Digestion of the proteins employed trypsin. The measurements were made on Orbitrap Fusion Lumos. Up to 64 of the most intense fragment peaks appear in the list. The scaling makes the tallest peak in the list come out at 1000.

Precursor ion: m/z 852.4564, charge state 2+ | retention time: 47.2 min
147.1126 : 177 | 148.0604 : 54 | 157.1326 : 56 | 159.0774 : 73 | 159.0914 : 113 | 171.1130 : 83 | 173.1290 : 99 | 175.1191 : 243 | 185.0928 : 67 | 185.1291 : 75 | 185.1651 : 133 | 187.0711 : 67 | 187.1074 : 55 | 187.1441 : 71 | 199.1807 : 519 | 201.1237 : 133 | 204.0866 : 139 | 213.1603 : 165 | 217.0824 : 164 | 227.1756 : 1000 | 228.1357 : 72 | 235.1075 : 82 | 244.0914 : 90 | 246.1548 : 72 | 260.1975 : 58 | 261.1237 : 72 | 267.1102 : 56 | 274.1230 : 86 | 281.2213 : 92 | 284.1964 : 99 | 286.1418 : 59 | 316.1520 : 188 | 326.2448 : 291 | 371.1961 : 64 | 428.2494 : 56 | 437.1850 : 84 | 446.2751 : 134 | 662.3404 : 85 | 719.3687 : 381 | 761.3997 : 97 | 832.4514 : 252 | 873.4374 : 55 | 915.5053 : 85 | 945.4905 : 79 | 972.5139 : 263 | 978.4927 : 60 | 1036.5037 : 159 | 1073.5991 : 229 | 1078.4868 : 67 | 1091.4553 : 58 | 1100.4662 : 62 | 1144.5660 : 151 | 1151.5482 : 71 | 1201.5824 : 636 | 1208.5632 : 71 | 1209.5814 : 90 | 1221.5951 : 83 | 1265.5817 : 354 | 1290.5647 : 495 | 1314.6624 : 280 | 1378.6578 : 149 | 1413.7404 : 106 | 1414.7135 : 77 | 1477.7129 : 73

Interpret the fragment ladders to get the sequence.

Precursor (2+) at m/z 852.4564: neutral mass 1702.898 Da.

y series | from C-terminus | start H2O + H+ (19.018):
y1 175.1191: +156.1013 = R
y2 246.1548: +71.0357 = A
y4 446.2751: +200.1203 = perhaps L/I + S, or T + V (order unknown)
y6 662.3404: +216.0653 = perhaps D + T, or E + S (order unknown)
y7 719.3687: +57.0283 = G
y8 832.4514: +113.0827 = L/I
y10 1036.5037: +204.0523 = perhaps C + T, or G + M(+15.99) (order unknown)
y11 1151.5482: +115.0445 = D
y12 1208.5632: +57.0150 = G
y13 1265.5817: +57.0185 = G
y14 1378.6578: +113.0761 = L/I
y15 1477.7129: +99.0551 = V
Last y ion to MH+: 226.19 = an unassigned stretch

Start at 1.007 (a proton) and follow the b series from the N-terminus:
b2 227.1756: +226.1683 = maybe L/I + L/I
b3 326.2448: +99.0692 = V

So far the sequence reads <226.1683>VLGGD<204.0523>LG<216.0653><200.1203>AR, with masses in place of the unread parts. I and L are not distinguished.

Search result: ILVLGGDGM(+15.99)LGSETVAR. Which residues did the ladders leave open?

226.1683 Da is IL, whose residues add up to 226.168.
204.0523 Da is GM(+15.99), whose residues add up to 204.057.
216.0653 Da is SE, whose residues add up to 216.075.
200.1203 Da is TV, whose residues add up to 200.116.
The peptide's calculated mass is 1702.892 Da.

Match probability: 99%
Fragment matches: 175.1191 y1 | 199.1807 a2 | 227.1756 b2 | 228.1357 int. LGG | 246.1548 y2 | 326.2448 b3 | 446.2751 y4 | 662.3404 y6 | 719.3687 y7 | 832.4514 y8 | 972.5139 y10-CH4SO | 1036.5037 y10 | 1144.5660 y12-CH4SO | 1151.5482 y11 | 1201.5824 y13-CH4SO | 1208.5632 y12 | 1265.5817 y13 | 1314.6624 y14-CH4SO | 1378.6578 y14 | 1413.7404 y15-CH4SO | 1477.7129 y15